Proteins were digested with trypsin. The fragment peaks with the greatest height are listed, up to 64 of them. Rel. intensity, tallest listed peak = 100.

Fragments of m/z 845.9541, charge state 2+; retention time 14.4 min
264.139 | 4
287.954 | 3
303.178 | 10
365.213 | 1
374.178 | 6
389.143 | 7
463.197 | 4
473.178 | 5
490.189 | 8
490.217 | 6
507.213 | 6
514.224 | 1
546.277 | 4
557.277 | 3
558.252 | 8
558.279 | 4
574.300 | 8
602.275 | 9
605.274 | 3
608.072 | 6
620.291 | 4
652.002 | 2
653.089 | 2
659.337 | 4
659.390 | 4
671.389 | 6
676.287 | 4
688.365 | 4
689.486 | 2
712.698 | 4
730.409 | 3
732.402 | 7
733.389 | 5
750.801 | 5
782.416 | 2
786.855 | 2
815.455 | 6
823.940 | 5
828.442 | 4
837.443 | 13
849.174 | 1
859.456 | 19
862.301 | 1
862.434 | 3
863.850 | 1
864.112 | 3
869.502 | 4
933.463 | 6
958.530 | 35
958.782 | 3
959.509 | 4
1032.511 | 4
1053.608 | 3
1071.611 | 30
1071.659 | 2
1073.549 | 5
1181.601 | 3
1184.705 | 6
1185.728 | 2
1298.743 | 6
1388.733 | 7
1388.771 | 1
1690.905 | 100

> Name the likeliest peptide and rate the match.
GATYNIIVEALKDQR
Chance of being right: 99%
Alternatives: none in contention

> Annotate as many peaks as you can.
mz,ion
303.18,y2 +QR
659.39,y5 +LKD
730.41,y6 +A
859.46,y7 +E
958.53,y8 +V
1071.61,y9 +I
1184.71,y10 +I
1298.74,y11 +N
507.21,b5
733.39,b7 +II
1388.73,b13
1053.61,y9-H2O
490.19,b5-NH3
837.44,precursor-NH3++
1690.91,precursor

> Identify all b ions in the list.
b5, b7 and b13.

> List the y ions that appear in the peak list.
y2, y5, y6, y7, y8, y9, y10 and y11.

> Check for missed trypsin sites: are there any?
The peptide has 1, after K12.

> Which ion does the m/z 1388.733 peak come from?
The ion at m/z 1388.733 is b13, corresponding to the first 13 residues (GATYNIIVEALKD), charge 1+.